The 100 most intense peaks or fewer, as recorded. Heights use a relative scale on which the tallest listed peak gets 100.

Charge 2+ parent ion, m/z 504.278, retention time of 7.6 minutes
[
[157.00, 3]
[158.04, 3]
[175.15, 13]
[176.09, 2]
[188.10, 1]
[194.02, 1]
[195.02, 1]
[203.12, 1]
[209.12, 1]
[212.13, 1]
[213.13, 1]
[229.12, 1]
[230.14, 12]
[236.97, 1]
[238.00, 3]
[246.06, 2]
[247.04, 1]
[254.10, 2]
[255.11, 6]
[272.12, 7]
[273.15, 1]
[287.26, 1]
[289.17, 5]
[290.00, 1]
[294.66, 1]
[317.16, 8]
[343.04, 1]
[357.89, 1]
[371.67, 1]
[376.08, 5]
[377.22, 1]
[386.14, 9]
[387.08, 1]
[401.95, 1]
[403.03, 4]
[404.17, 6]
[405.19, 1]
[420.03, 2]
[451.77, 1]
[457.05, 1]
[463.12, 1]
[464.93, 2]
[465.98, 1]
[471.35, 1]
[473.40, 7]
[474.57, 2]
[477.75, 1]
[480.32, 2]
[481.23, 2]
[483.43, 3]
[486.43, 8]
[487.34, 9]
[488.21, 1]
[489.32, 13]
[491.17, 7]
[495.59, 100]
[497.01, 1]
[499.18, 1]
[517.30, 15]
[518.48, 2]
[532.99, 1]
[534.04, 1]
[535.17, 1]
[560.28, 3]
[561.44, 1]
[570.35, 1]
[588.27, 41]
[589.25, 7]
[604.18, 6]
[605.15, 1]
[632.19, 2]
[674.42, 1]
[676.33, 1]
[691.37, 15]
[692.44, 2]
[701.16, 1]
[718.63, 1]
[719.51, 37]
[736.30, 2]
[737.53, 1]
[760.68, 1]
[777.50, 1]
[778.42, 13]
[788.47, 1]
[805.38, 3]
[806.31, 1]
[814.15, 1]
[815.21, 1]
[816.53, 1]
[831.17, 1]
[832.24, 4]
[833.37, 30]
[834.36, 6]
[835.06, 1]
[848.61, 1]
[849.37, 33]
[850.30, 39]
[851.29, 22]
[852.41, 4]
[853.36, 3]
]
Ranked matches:
1. (tmt)-SSLAMNR: 99%
Theoretical neutral mass: 1006.5433 Da
Matched intensity: 59%
Neutral mass: 1006.541 Da
Order not fixed by the main ion series: none
Interpreted peaks: 175.15: y1; 491.17: y4; 604.18: y5; 691.37: y6; 317.16: b1; 404.17: b2; 517.30: b3; 588.27: b4; 719.51: b5; 833.37: b6; 157.00: y1-18; 158.04: y1-17; 272.12: y2-17; 403.03: y3-17; 386.14: b2-18; 489.32: a3; 560.28: a4; 805.38: a6; 495.59: p-18^2; 387.08: b2-18 M+1; 405.19: b2 M+1; 518.48: b3 M+1; 589.25: b4 M+1; 605.15: y5 M+1; 692.44: y6 M+1; 834.36: b6 M+1

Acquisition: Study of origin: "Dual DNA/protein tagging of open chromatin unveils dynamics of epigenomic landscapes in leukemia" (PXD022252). Species: Homo sapiens. Experimental condition: material: nuclear lysate; extract: streptavidin enrichment of biotin-tagged chromatin proteins. Digest: trypsin. Instrument: LTQ Orbitrap, CID. Low-resolution MS/MS; allow 0.5 m/z on fragment masses.